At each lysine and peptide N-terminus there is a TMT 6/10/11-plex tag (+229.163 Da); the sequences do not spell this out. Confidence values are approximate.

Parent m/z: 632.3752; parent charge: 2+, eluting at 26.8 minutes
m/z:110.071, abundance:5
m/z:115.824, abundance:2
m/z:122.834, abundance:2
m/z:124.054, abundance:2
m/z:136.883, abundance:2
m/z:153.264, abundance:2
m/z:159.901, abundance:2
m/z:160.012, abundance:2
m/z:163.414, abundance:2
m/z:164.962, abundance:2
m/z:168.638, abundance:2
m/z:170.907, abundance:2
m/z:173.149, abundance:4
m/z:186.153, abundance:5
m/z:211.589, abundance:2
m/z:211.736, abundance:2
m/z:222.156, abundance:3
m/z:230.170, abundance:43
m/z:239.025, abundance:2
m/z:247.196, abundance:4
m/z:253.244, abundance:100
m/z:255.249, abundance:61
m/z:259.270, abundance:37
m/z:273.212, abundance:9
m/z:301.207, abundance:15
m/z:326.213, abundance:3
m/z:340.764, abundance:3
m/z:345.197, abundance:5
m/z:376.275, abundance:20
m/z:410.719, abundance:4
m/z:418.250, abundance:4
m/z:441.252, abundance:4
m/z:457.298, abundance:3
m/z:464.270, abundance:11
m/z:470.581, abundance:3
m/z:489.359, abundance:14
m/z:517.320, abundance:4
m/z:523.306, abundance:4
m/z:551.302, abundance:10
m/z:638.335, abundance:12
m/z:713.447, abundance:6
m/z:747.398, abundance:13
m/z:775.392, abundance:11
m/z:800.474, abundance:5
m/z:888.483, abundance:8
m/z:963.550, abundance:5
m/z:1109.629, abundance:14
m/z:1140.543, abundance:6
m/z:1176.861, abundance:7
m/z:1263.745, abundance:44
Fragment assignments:
ion	m/z
imm(H)	110.071
intact tag	230.170
a1	273.212
b1	301.207
y1	376.275
b2	464.270
y2	489.359
a3	523.306
b3	551.302
b4	638.335
y4	713.447
a5	747.398
b5	775.392
b6	888.483
y6	963.550
precursor	1263.745
Interpretation: AYSSHLK
Conf.: firm
Modifications: only the fixed ones
Formula: C52[13C]8H96N12[15N]2O15
Calculated monoisotopic mass: 1262.7389 Da
Share of listed intensity explained: 43%
Bond coverage: 6 of 6
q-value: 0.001
Protein match: Protein component of the small (40S) ribosomal subunit (KIW84_056181, A0A9D4WYM3)
Residues: 18-24
Protein's organism: Pisum sativum

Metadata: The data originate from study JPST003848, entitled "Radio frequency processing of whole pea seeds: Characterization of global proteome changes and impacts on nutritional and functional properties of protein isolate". The sample was obtained from Lathyrus oleraceus subsp. oleraceus. Cleavage enzyme: trypsin. The instrument in this experiment was Q Exactive.